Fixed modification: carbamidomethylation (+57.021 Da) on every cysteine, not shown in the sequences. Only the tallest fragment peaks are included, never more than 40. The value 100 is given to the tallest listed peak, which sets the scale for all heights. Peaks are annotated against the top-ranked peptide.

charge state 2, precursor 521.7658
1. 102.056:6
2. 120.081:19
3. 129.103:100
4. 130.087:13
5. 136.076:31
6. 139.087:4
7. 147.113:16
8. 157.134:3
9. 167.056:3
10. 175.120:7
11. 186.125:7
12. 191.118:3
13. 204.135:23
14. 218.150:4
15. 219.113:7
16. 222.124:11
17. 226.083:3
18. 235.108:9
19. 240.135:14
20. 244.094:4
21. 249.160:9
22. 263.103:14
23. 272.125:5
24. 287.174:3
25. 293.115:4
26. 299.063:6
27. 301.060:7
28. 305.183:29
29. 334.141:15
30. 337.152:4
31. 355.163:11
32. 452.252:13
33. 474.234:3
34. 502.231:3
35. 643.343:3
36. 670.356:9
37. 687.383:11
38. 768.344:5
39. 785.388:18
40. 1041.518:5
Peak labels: 102.06 is a1, 120.08 is imm(F), 129.10 is y1-H2O, 130.09 is y1-NH3, 147.11 is y1, 186.13 is y2-H2O, 204.14 is y2, 240.14 is b2-H2O, 287.17 is y3-H2O, 305.18 is y3, 334.14 is internal-DFA, 355.16 is b3-H2O, 452.25 is y4, 502.23 is b4-H2O, 670.36 is y6, 785.39 is y7
Proposed peptide: EKDFAFTGK - 0.99
Modifications: none | Molecular formula: C48H71N11O15 | Calculated mass: 1041.5131 Da | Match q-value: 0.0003

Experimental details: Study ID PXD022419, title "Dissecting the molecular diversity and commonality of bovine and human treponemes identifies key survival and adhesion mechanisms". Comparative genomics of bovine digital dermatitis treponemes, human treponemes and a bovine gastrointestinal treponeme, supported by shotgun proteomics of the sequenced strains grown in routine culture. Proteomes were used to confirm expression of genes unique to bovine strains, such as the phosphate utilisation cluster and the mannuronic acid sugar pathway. The sample: material: cell pellet. The enzyme used for digestion was trypsin. Instrument = Q Exactive.